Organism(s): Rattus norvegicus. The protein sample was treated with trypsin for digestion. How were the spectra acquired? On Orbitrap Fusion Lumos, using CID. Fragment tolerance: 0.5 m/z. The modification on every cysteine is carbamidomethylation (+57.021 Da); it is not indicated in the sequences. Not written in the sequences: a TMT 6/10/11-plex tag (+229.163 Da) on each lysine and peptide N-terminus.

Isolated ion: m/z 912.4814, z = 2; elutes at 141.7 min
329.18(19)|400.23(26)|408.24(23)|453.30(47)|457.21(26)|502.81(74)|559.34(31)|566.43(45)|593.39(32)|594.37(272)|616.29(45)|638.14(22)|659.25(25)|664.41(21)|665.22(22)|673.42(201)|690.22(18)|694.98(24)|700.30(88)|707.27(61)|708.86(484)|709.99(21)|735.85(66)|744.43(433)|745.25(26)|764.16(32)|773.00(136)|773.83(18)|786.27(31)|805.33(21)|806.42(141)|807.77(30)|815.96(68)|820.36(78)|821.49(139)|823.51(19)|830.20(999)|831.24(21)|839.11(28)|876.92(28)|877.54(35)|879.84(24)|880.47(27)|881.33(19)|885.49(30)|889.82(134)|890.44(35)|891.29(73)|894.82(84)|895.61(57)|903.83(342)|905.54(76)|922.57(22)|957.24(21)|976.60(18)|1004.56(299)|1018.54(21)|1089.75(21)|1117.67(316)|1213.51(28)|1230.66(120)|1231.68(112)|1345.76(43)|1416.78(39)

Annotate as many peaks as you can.
408.24 (y4), 593.39 (y6), 707.27 (y7), 820.36 (y8), 1018.54 (y10), 1230.66 (y12), 329.18 (b1), 400.23 (b2), 457.21 (b3), 594.37 (b4), 806.42 (b6), 905.54 (b7), 1004.56 (b8), 1117.67 (b9), 1345.76 (b11), 1416.78 (b12), 708.86 (b12^2), 744.43 (b13^2), 773.00 (b14^2), 830.20 (b15^2), 673.42 (b5-18), 566.43 (a4), 877.54 (a7), 976.60 (a8), 1089.75 (a9), 903.83 (precursor-18^2)

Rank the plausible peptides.
VAGHPDVVINNAAGNF
Chance of being right: 0.99

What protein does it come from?
2,4-dienoyl-CoA reductase [(3E)-enoyl-CoA-producing], mitochondrial (Decr1, Q64591), residues 134 to 149.

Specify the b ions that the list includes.
b1, b2, b3, b4, b6, b7, b8, b9, b11, b12, b13, b14 and b15.